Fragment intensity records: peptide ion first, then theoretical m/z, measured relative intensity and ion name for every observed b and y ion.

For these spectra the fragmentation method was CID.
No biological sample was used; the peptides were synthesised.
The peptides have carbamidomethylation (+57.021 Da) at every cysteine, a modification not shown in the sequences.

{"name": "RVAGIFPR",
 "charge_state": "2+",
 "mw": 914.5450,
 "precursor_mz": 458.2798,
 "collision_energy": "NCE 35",
 "peak_mz": [175.119,256.177,272.172,327.214,380.229,384.235,419.240,497.319,532.324,589.346,644.388,660.383,741.441,759.451],
 "abundance": [150,80,140,50,20,80,110,260,30,110,999,490,160,609],
 "assignment": ["y1","b2","y2","b3","y7^2","b4","y3","b5","y4","y5","b6","y6","b7","y7"]}

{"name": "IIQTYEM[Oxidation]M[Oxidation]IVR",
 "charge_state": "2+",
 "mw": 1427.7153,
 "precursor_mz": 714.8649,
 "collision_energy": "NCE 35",
 "peak_mz": [227.175,274.187,355.234,387.271,405.696,456.282,487.228,534.307,537.752,601.781,619.345,658.323,681.342,748.388,810.385,895.423,973.448,1042.458,1074.496,1155.542,1202.554,1254.611],
 "abundance": [70,160,210,80,30,120,50,120,10,999,170,160,260,60,879,40,490,50,779,160,270,310],
 "assignment": ["b2","y2","b3","y3","y6^2","b4","y7^2","y4","y8^2","y9^2","b5","y10^2","y5","b6","y6","b7","y7","b8","y8","b9","y9","b10"]}

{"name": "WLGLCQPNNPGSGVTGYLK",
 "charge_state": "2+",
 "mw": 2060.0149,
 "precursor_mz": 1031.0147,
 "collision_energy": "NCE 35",
 "peak_mz": [357.192,423.260,441.240,470.276,480.282,581.329,630.307,652.336,680.398,716.365,737.419,758.365,796.380,824.451,852.922,855.418,881.473,937.975,969.461,978.525,1083.504,1092.568,1180.557,1206.611,1237.578,1303.664,1324.610,1431.723,1480.700,1581.748,1591.753,1638.769,1704.837,1761.859,1801.833,1914.917],
 "abundance": [40,20,40,30,80,220,30,10,30,40,170,240,40,70,40,30,340,40,60,789,200,160,20,40,10,999,40,120,80,40,120,20,10,40,40,20],
 "assignment": ["b3","y3","y9^2","b4","y4","y5","b5","y13^2","y6","y14^2","y7","b6","y15^2","y8","y16^2","b7","y9","y18^2","b8","y10","b9","y11","b10","y12","b11","y13","b12","y14","b14","b15","y15","b16","y16","y17","b17","b18"]}

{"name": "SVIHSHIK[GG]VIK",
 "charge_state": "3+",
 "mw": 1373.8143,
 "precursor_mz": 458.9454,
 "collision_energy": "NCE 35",
 "peak_mz": [147.113,187.108,260.197,300.192,331.174,357.747,359.265,387.716,426.277,437.251,469.793,508.785,524.283,538.322,558.320,594.864,601.403,614.862,644.398,661.342,714.487,851.546,938.578],
 "abundance": [10,70,10,20,20,50,30,30,10,30,40,30,10,240,60,999,130,80,20,30,30,10,30],
 "assignment": ["y1","b2","y2","b3","b6^2","y5^2","y3","b7^2","y6^2","b4","y7^2","b8^2","b5","y8^2","b9^2","y9^2","y4","b10^2","y10^2","b6","y5","y6","y7"]}

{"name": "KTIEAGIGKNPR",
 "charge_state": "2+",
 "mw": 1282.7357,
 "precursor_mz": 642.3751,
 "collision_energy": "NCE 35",
 "peak_mz": [230.150,272.172,300.671,342.711,343.234,357.213,371.222,386.215,406.741,471.262,472.277,506.793,514.310,527.804,543.314,555.319,571.331,578.328,600.335,684.415,713.419,741.437,770.441,812.474,898.536,941.516,1012.579,1054.600,1109.631,1155.648],
 "abundance": [20,140,10,20,30,20,40,250,170,100,110,160,120,390,170,90,589,999,110,170,170,629,70,649,160,390,50,260,30,160],
 "assignment": ["b2","y2","b6^2","y6^2","b3","b7^2","y7^2","y3","y8^2","y9^2","b4","b10^2","y4","y10^2","b5","b11^2","y5","y11^2","b6","y6","b7","y7","b8","y8","b9","y9","b10","y10","b11","y11"]}

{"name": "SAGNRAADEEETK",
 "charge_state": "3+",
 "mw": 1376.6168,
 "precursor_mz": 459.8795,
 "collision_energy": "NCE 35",
 "peak_mz": [159.076,248.160,314.662,372.175,375.661,411.180,436.696,446.698,506.246,524.749,557.279,565.739,581.770,610.281,616.263,635.288,645.800,750.315,821.352],
 "abundance": [80,30,10,20,10,10,20,20,20,10,20,40,30,999,20,30,90,40,10],
 "assignment": ["b2","y2","b7^2","b8^2","y6^2","y7^2","b9^2","y8^2","y4","y9^2","b6","b11^2","y10^2","y11^2","b12^2","y5","y12^2","y6","y7"]}

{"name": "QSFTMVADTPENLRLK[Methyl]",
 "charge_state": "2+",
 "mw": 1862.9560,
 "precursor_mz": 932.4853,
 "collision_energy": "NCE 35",
 "peak_mz": [430.314,464.214,492.795,543.398,550.309,585.828,595.254,635.362,657.441,694.323,700.882,751.406,765.360,786.483,824.940,852.425,868.456,880.387,883.536,981.435,984.584,1099.611,1170.648,1207.530,1269.716,1400.757,1501.804,1590.758,1703.842],
 "abundance": [30,10,110,30,10,20,10,10,90,30,30,40,20,60,100,40,70,220,270,20,999,180,290,20,130,70,40,20,30],
 "assignment": ["y3","b4","y8^2","y4","y9^2","y10^2","b5","y11^2","y5","b6","y12^2","y13^2","b7","y6","y14^2","b15^2","y15^2","b8","y7","b9","y8","y9","y10","b11","y11","y12","y13","b14","b15"]}

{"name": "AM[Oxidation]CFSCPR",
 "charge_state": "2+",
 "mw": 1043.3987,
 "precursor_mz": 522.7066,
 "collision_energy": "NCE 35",
 "peak_mz": [175.119,219.080,272.172,379.110,413.670,432.202,487.188,519.234,613.211,666.303,773.242,826.333,870.294],
 "abundance": [50,200,250,130,110,210,180,140,70,280,100,999,20],
 "assignment": ["y1","b2","y2","b3","y6^2","y3","y7^2","y4","b5","y5","b6","y6","b7"]}

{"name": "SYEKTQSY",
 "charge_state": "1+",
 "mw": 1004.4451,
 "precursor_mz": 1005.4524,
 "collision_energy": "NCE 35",
 "peak_mz": [380.145,397.172,498.219,508.240,609.288,626.314,737.346,755.357,824.378,918.420],
 "abundance": [150,10,30,280,699,490,999,350,879,20],
 "assignment": ["b3","y3","y4","b4","b5","y5","b6","y6","b7","y7"]}

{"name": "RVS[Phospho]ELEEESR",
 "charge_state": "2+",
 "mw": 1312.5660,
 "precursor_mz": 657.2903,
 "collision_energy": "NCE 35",
 "peak_mz": [256.177,262.151,325.143,381.685,391.194,423.175,446.206,520.236,526.718,529.706,552.218,570.234,579.240,649.279,665.302,762.363,794.344,891.405,923.387,1052.430,1058.404,1139.462,1157.472],
 "abundance": [190,999,450,140,210,30,20,490,40,160,130,20,20,579,60,480,300,549,140,500,160,20,20],
 "assignment": ["b2","y2","y5^2","y6^2","y3","b3","y7^2","y4","b8^2","y8^2","b4","b9^2","y9^2","y5","b5","y6","b6","y7","b7","b8","y8","b9","y9"]}

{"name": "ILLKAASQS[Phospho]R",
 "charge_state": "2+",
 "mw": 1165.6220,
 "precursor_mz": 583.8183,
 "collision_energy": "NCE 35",
 "peak_mz": [175.119,227.175,314.626,340.259,342.117,350.145,413.263,414.192,468.354,470.176,527.276,539.392,557.208,610.429,628.245,697.461,699.282,825.519,827.377,940.461,992.518],
 "abundance": [90,709,60,410,160,10,100,160,380,420,300,589,589,709,460,250,999,170,310,240,50],
 "assignment": ["y1","b2","y5^2","b3","y2","y6^2","b8^2","y7^2","b4","y3","y9^2","b5","y4","b6","y5","b7","y6","b8","y7","y8","b9"]}

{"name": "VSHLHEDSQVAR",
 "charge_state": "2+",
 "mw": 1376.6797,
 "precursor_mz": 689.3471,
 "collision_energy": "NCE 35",
 "peak_mz": [246.156,324.167,338.175,345.224,409.693,437.251,471.225,473.283,517.239,527.767,560.315,566.773,574.310,596.297,602.291,639.813,675.342,703.352,804.385,818.379,941.444,1033.470,1054.528,1132.538,1191.587,1203.575],
 "abundance": [20,190,20,20,70,150,20,20,20,50,290,20,130,579,10,200,160,50,370,190,999,20,220,40,10,50],
 "assignment": ["y2","b3","y6^2","y3","b7^2","b4","y8^2","y4","b9^2","y9^2","y5","b10^2","b5","y10^2","b11^2","y11^2","y6","b6","y7","b7","y8","b9","y9","b10","y10","b11"]}

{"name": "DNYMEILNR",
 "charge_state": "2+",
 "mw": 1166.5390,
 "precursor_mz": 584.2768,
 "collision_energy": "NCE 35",
 "peak_mz": [175.119,230.077,289.162,393.140,402.246,469.742,515.330,524.181,526.763,644.373,653.224,766.308,775.413,879.392,938.476,993.435],
 "abundance": [55,389,500,500,833,333,666,333,111,888,333,444,999,389,444,111],
 "assignment": ["y1","b2","y2","b3","y3","y7^2","y4","b4","y8^2","y5","b5","b6","y6","b7","y7","b8"]}

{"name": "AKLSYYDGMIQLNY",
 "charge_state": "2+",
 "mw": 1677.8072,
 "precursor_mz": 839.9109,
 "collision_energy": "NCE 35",
 "peak_mz": [296.124,313.223,400.255,409.208,515.239,537.267,563.319,571.781,635.810,650.351,692.352,726.382,749.374,781.391,804.392,898.430,953.440,1029.471,1116.503,1142.555,1270.614,1279.566,1366.598,1383.698,1479.682],
 "abundance": [219,31,94,219,16,312,203,16,94,265,328,453,999,109,109,78,219,500,312,999,765,125,94,890,94],
 "assignment": ["y2","b3","b4","y3","b9^2","y4","b5","b10^2","b11^2","y5","b12^2","b6","b13^2","y6","y13^2","b8","y8","b9","y9","b10","b11","y10","y11","b12","y12"]}